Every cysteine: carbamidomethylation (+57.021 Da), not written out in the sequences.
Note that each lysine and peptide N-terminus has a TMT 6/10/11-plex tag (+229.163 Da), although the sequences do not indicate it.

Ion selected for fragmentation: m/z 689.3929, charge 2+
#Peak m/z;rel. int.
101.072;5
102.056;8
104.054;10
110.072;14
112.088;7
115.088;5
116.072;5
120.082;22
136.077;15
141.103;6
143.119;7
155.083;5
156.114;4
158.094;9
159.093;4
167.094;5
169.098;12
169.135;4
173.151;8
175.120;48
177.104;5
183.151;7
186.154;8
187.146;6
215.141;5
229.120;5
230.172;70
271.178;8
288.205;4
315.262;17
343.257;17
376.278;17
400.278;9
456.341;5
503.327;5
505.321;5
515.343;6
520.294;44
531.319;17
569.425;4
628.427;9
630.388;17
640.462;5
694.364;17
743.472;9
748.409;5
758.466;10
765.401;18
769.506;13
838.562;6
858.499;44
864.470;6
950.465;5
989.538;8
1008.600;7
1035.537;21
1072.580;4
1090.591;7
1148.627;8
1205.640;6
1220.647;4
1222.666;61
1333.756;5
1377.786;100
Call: LGMVLDMTLR (almost certain)
Formula: C57[13C]4H109N14[15N]O16S2; Calculated mass: 1376.7723 Da; Precursor mass error: -0.7 ppm; Intensity explained: 56%; Backbone bonds with an ion: 9 of 9; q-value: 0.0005; Species: Cupriavidus necator; Measured neutral mass: 1376.771 Da
Ion assignments: 175.12 y1, 288.21 y2, 520.29 y4, 748.41 y6, 1035.54 y9, 343.26 b1, 400.28 b2, 531.32 b3, 630.39 b4, 743.47 b5, 858.50 b6, 989.54 b7, 1090.59 b8, 158.09 y1-NH3, 271.18 y2-NH3, 1072.58 b8-H2O, 315.26 a1, 503.33 a3, 1377.79 precursor, 104.05 imm(M), 112.09 imm(R-NH3), 230.17 intact tag

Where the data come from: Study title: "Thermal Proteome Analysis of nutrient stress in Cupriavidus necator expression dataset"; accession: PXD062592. The sample analysed here came from Cupriavidus necator H16. Experimental condition: strain: H16; material: cells. Peptides were produced with trypsin as the protease. Instrument = Q Exactive. Fragment peaks have been charge-reduced to 1+ wherever their charge could be determined.